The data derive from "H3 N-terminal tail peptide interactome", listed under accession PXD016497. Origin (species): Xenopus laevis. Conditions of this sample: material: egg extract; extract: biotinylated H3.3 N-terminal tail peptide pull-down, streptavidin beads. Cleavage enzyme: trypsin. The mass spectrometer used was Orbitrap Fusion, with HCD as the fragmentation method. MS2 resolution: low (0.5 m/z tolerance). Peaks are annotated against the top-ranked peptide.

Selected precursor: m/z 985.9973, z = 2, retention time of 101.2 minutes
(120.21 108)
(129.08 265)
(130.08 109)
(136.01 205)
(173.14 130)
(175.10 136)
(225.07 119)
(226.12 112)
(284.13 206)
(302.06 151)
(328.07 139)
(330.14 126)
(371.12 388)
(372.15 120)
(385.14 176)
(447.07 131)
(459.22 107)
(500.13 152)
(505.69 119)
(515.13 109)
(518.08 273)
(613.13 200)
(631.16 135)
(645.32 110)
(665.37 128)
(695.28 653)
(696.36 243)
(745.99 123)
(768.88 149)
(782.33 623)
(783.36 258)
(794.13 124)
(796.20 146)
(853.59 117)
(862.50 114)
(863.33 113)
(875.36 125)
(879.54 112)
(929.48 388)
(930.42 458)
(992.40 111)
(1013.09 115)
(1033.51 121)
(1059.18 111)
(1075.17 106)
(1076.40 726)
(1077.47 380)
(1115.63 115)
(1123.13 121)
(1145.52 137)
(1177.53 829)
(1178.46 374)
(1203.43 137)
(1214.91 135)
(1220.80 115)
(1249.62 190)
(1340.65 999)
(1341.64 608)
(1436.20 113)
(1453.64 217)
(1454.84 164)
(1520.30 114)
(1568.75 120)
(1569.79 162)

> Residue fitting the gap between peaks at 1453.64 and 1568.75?
Peak-to-peak difference 115.11; matches aspartate (D), residue mass 115.03.

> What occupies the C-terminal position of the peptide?
Arginine, symbol R.

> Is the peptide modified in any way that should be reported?
No.

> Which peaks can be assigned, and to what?
Y immonium at 136.01; y1 at 175.10; b3-H2O at 284.13; b3 at 302.06; y3 at 371.12; y3 M+1 at 372.15; b4-H2O at 385.14; b5-H2O at 500.13; b5 at 518.08; b6-H2O at 613.13; b6 at 631.16; y6 at 695.28; y6 M+1 at 696.36; y7 at 782.33; y7 M+1 at 783.36; b7 at 794.13; y8 at 929.48; y9 at 1076.40; y9 M+1 at 1077.47; y10 at 1177.53; y10 M+1 at 1178.46; y11 at 1340.65; y11 M+1 at 1341.64; y12 at 1453.64; y12 M+1 at 1454.84; y13 at 1568.75

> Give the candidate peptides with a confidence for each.
#1 ATETDIYTFFSPLNPVR: confident, 99%